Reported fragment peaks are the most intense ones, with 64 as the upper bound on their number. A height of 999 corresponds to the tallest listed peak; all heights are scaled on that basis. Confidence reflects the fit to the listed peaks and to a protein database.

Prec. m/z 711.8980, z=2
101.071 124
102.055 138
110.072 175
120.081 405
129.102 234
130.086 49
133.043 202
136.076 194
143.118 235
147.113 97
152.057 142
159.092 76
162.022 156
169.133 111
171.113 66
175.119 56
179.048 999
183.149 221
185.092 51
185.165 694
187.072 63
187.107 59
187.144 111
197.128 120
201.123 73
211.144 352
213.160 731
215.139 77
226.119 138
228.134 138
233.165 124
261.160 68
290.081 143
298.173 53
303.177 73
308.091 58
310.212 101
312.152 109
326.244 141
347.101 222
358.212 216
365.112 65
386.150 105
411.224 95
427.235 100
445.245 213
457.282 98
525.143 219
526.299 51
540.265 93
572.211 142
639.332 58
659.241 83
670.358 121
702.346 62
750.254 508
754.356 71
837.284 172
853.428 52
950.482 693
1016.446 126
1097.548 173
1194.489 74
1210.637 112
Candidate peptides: {"IVIFPVDVETYK": "99%"}
Formula: C69H107N13O19
Calculated mass: 1421.7806 Da
Intensity explained: 40%
Bonds covered: 9 of 11
Stretches of unproven order: I1-V2, T10-Y11
Ion assignments: E immonium = 102.055, F immonium = 120.081, y1-H2O = 129.102, y1-NH3 = 130.086, Y immonium = 136.076, y1 = 147.113, a2 = 185.165, b2 = 213.160, internal PVD = 312.152, b3 = 326.244, internal IFP = 358.212, y3 = 411.224, internal VIFP = 457.282, y4 = 540.265, y5 = 639.332, y6 = 754.356, y7 = 853.428, y8 = 950.482, y9 = 1097.548, y10 = 1210.637

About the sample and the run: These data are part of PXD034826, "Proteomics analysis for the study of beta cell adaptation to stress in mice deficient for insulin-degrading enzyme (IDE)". In terms of species, the sample is from Mus musculus. Sample details: strain: NOD; material: pancreatic islets. Enzyme used for proteolysis: trypsin. Measurements were performed with timsTOF as the instrument. Where isotope peaks gave a fragment's charge, it was converted to its singly charged m/z.